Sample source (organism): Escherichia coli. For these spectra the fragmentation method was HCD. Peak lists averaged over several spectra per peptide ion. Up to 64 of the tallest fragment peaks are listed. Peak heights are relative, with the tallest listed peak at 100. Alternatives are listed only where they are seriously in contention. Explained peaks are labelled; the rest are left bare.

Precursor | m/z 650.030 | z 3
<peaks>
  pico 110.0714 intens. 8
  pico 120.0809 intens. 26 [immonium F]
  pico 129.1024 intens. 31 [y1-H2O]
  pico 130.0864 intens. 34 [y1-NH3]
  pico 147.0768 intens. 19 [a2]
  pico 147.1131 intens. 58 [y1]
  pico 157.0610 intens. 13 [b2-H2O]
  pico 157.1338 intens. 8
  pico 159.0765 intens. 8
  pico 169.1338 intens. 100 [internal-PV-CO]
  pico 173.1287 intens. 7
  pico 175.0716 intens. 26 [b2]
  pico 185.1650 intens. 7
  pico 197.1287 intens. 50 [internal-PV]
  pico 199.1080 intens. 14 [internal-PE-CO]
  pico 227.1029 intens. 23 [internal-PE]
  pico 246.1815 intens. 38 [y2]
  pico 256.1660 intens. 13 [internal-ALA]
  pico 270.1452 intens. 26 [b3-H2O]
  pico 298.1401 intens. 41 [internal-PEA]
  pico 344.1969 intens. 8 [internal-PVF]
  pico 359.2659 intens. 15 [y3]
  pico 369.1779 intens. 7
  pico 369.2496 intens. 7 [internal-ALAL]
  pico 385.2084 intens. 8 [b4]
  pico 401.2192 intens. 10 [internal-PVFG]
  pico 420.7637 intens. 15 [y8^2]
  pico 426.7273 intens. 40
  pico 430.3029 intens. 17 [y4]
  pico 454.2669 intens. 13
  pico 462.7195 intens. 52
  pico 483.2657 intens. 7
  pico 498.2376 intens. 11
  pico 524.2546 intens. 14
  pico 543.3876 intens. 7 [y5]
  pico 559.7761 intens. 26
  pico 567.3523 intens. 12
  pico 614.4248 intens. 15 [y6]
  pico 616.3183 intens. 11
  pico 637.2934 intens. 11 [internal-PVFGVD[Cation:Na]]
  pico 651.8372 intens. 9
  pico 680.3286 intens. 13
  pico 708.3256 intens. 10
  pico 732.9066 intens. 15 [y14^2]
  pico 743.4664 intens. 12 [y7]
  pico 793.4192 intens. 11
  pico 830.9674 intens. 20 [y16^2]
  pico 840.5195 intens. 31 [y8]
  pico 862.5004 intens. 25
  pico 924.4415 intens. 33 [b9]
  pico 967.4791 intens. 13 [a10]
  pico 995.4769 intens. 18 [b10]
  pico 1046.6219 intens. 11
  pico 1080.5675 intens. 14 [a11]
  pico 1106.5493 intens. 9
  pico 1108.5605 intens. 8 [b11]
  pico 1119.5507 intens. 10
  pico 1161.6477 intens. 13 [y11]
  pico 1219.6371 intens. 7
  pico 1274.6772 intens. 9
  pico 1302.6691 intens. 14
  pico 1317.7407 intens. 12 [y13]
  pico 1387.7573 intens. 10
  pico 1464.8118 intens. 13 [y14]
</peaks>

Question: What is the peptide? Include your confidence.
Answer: {"SSIPVFGVDALPEALALVK with a sodium ion in place of a proton (+21.982 Da); the site is not settled": "near certain"}